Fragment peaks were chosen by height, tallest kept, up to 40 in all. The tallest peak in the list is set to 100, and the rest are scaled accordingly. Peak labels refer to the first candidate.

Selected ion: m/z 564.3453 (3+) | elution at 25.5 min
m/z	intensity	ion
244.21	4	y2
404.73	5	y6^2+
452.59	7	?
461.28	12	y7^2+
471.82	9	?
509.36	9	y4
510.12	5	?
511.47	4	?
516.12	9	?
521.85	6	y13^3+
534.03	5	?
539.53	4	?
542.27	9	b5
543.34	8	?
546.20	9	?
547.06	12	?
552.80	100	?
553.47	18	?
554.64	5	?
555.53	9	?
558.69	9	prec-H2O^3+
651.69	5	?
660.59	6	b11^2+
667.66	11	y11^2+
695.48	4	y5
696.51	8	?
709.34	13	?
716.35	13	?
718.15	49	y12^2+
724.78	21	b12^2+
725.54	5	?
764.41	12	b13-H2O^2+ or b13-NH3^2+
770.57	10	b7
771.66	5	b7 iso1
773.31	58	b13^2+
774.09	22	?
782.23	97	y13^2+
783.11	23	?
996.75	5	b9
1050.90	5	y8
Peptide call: KQTALVELLK(cm)HKPK
Probability: 65%
Other candidates: KQTALVELLKHK(cm)PK - 5%
The site of the modification is ambiguous.
Neutral mass: 1690.014 Da

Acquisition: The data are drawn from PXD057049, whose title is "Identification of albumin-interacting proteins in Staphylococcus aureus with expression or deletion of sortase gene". The sample comes from Staphylococcus aureus. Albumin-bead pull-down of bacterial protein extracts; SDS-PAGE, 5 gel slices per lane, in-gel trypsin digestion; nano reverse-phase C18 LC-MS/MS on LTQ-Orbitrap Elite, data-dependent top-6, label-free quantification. The sample: genotype: srtA deletion; treatment: albumin bait; extract: albumin pull-down. Digestion of the proteins employed trypsin. Spectra from LTQ Orbitrap Elite, fragmentation method CID. MS2 resolution: low (0.5 m/z tolerance).